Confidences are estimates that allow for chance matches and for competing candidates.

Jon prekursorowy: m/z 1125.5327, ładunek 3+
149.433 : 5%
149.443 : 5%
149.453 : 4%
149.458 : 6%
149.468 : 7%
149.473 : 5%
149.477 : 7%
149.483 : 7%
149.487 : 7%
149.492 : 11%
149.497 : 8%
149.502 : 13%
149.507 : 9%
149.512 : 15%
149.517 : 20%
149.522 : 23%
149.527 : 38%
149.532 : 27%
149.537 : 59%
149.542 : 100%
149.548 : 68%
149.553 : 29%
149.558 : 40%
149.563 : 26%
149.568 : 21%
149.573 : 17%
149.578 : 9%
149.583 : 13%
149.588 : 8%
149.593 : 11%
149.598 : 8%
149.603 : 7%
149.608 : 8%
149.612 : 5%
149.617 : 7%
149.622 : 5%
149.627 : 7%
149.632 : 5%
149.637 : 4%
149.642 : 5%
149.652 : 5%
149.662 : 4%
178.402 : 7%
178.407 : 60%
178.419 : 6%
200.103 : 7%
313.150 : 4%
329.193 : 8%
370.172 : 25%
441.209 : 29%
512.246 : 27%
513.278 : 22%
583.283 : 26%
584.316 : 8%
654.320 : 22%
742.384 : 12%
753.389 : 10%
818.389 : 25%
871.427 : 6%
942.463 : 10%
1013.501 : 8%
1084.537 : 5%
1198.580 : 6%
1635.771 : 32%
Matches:
  (ac)-AAQGAAAAVAAGTSGVAGEGEPGPGENAAAEGTAPSPGR: good, 90%
Mods: acetylation on the N-terminus
Chemical formula: C138H220N44O55
Calculated monoisotopic mass: 3373.5771 Da
Error: -0.2 ppm
Explained intensity: 28%
Backbone bonds with an ion: 17 of 38
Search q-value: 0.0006
Protein match: Histone acetyltransferase KAT8 (KAT8, Q9H7Z6)
Species: Homo sapiens
Observed mass: 3373.576 Da
Residues the ladder does not order: A1-Q3, A10-E21, P22-E26, G32-T33, P35-S36, P37-R39
Annotated peaks: 200.103: y4-NH3^2, 313.150: b3, 329.193: y3, 370.172: b4, 441.209: b5, 512.246: b6, 513.278: y5, 583.283: b7, 584.316: y6, 654.320: b8, 742.384: y8, 753.389: b9, 818.389: y18^2, 871.427: y9, 942.463: y10, 1013.501: y11, 1084.537: y12, 1198.580: y13, 1635.771: y18

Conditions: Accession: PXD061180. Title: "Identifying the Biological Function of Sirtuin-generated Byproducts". Sample organism: Homo sapiens. The sample: strain: HCT116; material: cell lysate; extract: soluble fraction after 48-58 °C heat gradient; multiplexed treatments: water control, O-acetyl-ADP-ribose, ADP-ribose, nicotinamide, NAD, AMP (1 mM each). Protease used: trypsin. The peptide ions were fragmented by HCD; the mass spectrometer was Orbitrap Fusion Lumos.